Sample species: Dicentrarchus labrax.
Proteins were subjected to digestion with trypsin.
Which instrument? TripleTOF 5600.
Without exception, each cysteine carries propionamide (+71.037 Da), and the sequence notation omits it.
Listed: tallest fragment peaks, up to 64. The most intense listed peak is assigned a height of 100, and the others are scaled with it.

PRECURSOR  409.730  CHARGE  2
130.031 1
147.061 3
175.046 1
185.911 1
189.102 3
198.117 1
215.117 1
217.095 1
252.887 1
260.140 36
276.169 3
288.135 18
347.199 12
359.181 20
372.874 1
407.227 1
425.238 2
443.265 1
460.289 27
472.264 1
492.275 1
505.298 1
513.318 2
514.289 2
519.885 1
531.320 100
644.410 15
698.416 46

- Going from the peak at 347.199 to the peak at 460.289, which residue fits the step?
  That is a gap of 113.090, so it matches leucine or isoleucine (L/I) (residue mass 113.084).

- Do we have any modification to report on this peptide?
  Nope.

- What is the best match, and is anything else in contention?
  CLALATR (99%)

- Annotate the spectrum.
  y2 at 276.169; y3 at 347.199; y4 at 460.289; y5 at 531.320; y6 at 644.410; b2 at 288.135; b3 at 359.181; b4 at 472.264; y4-17 at 443.265; y5-18 at 513.318; y5-17 at 514.289; a1 at 147.061; a2 at 260.140

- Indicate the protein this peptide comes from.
  Calcium-transporting ATPase (atp2a2a, A0A8C4ES38), residues 559 to 565; number of other genes with the same peptide: 12.

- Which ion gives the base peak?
  The peak at m/z 531.320 comes from y5, that is, the last 5 residues (ALATR), charge 1+.